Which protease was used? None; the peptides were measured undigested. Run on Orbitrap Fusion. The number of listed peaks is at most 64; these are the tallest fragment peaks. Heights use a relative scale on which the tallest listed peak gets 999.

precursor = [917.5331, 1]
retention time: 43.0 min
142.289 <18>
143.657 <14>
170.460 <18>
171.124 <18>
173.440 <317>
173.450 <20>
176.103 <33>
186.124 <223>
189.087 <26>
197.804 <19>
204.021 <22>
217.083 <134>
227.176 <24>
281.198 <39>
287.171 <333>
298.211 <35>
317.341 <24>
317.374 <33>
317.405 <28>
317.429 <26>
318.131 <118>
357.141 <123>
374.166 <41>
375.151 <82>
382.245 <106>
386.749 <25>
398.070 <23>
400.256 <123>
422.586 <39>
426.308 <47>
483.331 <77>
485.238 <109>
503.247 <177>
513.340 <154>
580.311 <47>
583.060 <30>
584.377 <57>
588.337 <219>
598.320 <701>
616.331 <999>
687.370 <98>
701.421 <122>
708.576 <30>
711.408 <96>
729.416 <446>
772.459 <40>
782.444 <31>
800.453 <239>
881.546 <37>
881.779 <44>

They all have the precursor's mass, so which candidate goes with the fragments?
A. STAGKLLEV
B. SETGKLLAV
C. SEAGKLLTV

Choose B, SETGKLLAV. b and y ions with a match: 2 for A, 7 for B and 2 for C.

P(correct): 99%
Assigned peaks:
- 186.124: internal GK
- 189.087: a2
- 217.083: b2
- 227.176: internal LL
- 287.171: internal TGK
- 298.211: internal LLA
- 318.131: b3
- 357.141: b4-H2O
- 375.151: b4
- 400.256: internal TGKL
- 426.308: internal KLLA
- 485.238: b5-H2O
- 503.247: b5
- 588.337: a6
- 598.320: b6-H2O
- 616.331: b6
- 701.421: a7
- 711.408: b7-H2O
- 729.416: b7
- 772.459: a8
- 782.444: b8-H2O
- 800.453: b8